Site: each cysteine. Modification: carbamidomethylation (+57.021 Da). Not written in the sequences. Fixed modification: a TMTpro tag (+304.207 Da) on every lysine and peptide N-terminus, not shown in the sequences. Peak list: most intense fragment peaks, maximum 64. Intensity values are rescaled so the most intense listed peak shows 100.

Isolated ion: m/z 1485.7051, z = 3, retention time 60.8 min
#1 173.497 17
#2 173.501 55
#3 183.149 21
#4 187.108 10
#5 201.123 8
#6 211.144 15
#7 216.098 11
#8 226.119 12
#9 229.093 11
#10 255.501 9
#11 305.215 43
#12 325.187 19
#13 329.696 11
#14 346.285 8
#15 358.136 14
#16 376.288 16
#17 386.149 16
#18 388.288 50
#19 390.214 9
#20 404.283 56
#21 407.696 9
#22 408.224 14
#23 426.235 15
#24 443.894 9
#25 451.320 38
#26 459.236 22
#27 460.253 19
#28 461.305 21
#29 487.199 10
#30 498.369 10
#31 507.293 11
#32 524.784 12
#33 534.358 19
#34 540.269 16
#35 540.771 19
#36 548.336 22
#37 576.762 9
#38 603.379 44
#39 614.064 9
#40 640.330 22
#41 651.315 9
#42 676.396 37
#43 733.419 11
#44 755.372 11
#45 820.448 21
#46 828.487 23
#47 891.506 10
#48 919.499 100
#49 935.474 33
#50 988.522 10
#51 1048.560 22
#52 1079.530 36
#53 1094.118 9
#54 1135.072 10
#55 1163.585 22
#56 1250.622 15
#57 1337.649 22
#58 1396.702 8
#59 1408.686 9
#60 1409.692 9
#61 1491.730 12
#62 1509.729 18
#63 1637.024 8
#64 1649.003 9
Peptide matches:
1. VGSQGSDLDSSATPINTVDVNNESSSEGFICPQCM[Oxidation]K: 90%
Elemental formula: C171[13C]14H298N46[15N]4O70S3
Calculated monoisotopic mass: 4454.0809 Da
Bond coverage: 14 of 35
From protein: Early endosome antigen 1 (Eea1, A0A8I5ZV67)
Measured neutral mass: 4454.093 Da
What each peak is:
919.499: y5-CH4SO
404.283: b1
305.215: intact tag
451.320: y1
676.396: b4
1079.530: y6-CH4SO
935.474: b7
640.330: PINTVD internal
1048.560: b8
1337.649: b11
1163.585: b9
548.336: b3
461.305: b2
820.448: b6
534.358: y2-CH4SO
325.187: PIN internal
1509.729: b13
376.288: a1
386.149: CPQ internal
426.235: TPIN internal
1250.622: b10
358.136: NNE internal
1491.730: b13-H2O
733.419: b5
1409.692: b12 iso1
1408.686: b12
1396.702: y9-CH4SO

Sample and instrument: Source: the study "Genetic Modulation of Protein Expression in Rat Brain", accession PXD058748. Origin (species): Rattus norvegicus. Recorded for this sample: material: whole brain. Protein digestion was performed with trypsin. Fragmentation by HCD; spectra measured on Orbitrap Fusion.